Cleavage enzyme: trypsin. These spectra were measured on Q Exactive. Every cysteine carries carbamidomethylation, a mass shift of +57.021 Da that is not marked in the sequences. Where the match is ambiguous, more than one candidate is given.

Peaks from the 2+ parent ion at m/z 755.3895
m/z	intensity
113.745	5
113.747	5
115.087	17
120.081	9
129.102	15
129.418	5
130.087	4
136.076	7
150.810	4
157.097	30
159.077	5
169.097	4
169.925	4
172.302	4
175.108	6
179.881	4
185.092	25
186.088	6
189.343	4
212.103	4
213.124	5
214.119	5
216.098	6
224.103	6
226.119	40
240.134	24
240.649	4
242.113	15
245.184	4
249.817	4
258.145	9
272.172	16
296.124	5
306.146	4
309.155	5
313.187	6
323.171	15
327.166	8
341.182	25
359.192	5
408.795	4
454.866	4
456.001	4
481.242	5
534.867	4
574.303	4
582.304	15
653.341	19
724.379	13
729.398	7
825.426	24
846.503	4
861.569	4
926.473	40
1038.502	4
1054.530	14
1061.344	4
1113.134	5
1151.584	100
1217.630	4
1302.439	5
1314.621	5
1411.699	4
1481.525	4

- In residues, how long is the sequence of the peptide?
  14 residues.

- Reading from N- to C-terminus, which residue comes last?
  The residue is arginine (R).

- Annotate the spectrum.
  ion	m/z
immonium F	120.081
a2	129.102
immonium Y	136.076
b2	157.097
internal GT	159.077
internal PQ	226.119
b3-H2O	240.134
b3	258.145
y2	272.172
internal TPQ-H2O	309.155
internal TPQ	327.166
b4-H2O	341.182
b4	359.192
y4	582.304
y5	653.341
y6	724.379
y7	825.426
y8	926.473
y9	1054.530
y10	1151.584

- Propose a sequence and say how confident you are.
  VGTTPQTTAAFYPR - 0.99